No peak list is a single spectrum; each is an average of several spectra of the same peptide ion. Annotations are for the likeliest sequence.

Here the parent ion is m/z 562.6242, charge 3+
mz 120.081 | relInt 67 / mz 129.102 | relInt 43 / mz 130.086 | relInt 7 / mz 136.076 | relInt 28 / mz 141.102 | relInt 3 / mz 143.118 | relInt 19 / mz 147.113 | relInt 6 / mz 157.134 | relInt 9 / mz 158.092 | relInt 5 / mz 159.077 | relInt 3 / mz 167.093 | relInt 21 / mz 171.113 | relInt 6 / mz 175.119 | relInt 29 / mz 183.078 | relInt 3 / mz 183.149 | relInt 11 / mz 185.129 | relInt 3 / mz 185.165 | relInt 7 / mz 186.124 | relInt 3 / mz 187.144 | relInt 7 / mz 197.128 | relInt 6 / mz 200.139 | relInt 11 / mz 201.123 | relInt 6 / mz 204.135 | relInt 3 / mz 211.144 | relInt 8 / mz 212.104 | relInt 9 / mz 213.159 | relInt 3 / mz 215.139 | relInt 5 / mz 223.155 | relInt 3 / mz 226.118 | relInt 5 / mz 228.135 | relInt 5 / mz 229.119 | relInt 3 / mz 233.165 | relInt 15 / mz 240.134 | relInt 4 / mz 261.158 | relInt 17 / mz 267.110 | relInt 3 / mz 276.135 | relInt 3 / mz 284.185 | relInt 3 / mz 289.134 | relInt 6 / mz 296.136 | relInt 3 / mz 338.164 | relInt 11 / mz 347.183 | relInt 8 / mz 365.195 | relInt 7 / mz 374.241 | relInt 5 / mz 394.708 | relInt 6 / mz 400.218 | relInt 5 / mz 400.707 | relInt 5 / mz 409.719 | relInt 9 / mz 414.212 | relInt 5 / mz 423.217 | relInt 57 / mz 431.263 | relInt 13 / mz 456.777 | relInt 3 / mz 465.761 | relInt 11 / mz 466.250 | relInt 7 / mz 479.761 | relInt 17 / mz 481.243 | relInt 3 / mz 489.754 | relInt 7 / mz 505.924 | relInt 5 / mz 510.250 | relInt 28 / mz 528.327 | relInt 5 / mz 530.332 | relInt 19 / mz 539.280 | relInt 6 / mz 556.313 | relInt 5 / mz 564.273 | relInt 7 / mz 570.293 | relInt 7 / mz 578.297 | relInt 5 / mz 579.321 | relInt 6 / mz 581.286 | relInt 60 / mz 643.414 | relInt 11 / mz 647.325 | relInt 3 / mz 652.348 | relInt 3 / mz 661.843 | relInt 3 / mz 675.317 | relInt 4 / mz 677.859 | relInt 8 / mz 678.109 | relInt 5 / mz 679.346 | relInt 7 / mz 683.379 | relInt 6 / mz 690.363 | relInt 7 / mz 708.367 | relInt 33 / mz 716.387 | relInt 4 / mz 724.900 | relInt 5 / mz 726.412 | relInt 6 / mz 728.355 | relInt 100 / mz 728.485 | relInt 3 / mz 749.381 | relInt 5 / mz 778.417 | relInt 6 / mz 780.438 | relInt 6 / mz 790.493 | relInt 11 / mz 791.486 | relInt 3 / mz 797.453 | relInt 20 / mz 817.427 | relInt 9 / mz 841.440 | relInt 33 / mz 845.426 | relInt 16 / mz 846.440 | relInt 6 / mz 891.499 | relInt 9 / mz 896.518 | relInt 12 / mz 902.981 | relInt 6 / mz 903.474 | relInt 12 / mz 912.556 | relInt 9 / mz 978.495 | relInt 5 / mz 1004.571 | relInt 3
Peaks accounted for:
120.081 F immonium
158.092 y(1)-NH3
175.119 y(1)
187.144 TL-CO internal
197.128 TL-H2O internal
200.139 a(2)
215.139 TL internal
228.135 b(2)
233.165 LF-CO internal
261.158 LF internal
267.110 EH internal
276.135 FAG internal
289.134 y(2)-NH3
347.183 b(3)-H2O
365.195 b(3)
414.212 b(7)-H2O^2+
423.217 b(7)^2+
479.761 b(8)^2+
481.243 y(8)-NH3^2+
489.754 y(8)^2+
510.250 y(4)
579.321 b(5)
581.286 y(5)
690.363 b(6)-H2O
708.367 b(6)
728.355 y(6)
817.427 a(7)
841.440 y(7)
845.426 b(7)
846.440 b(7) isotope
978.495 y(8)
Rank 1: [+57.0215]-GIHTLEHLFAGFMR
Confidence in the match: uncertain
Alternative assignments: GIH[+57.0215]TLEHLFAGFMR (uncertain)
Same sequence; the site is what is uncertain.
Source protein: S-ribosylhomocysteine lyase (luxS, P45578)
Taxon: Escherichia coli

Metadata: This one is from Escherichia coli. Precursor fragmentation: HCD.